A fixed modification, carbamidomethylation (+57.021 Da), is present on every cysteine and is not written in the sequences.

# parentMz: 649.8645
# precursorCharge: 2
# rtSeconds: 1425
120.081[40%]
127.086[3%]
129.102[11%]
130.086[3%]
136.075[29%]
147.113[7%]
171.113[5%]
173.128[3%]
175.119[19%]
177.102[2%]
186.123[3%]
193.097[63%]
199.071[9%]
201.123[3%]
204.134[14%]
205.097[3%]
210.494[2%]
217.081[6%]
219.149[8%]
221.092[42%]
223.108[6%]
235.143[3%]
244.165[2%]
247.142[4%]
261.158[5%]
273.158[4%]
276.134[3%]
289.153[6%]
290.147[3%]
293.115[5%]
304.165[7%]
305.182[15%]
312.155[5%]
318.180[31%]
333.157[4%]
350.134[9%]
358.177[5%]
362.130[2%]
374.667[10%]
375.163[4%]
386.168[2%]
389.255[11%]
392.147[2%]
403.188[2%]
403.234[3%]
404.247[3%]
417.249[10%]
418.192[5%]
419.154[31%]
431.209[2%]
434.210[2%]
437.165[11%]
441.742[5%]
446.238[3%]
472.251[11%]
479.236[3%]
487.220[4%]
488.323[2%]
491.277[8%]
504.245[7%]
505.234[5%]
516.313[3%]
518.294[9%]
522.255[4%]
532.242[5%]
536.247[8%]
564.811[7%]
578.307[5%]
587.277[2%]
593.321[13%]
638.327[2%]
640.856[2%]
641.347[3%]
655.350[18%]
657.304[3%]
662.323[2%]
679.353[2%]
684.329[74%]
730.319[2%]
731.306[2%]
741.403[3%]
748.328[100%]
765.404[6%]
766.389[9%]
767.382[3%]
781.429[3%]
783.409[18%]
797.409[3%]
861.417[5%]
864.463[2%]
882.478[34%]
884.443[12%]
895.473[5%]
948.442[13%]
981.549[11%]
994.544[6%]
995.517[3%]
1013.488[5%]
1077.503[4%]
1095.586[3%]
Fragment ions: 147.113 y_1, 204.134 y_2, 305.182 y_3, 404.247 y_4, 518.294 y_5, 655.350 y_6, 783.409 y_7, 882.478 y_8, 441.742 y_8^2, 981.549 y_9, 491.277 y_9^2, 564.811 y_10^2, 593.321 y_11^2, 171.113 b_2, 318.180 b_3, 417.249 b_4, 516.313 b_5, 781.429 b_7, 895.473 b_8, 994.544 b_9, 1095.586 b_10, 129.102 y_1-H2O, 130.086 y_1-NH3, 186.123 y_2-H2O, 638.327 y_6-NH3, 765.404 y_7-H2O, 766.389 y_7-NH3, 864.463 y_8-H2O, 389.255 a_4, 488.323 a_5, 640.856 precursor-H2O^2, 641.347 precursor-NH3^2, 304.165 int. GFV, 403.234 int. GFVV, 479.236 int. VQHN, 120.081 immonium F
Top candidate: LGFVVQHNVTGK (0.99)
Modifications: none
Calculated mass: 1297.7143 Da
Backbone bonds with an ion: 11 of 11
Peptide ends: one end was not made by the enzyme
Order taken from the database: none

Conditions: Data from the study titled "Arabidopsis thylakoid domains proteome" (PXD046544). The sample was prepared from Arabidopsis thaliana. Recorded for this sample: strain: Col-0; genotype: wild type; material: thylakoid stroma lamellae fraction. The digestion used trypsin. MS/MS on Q Exactive, fragmentation by HCD.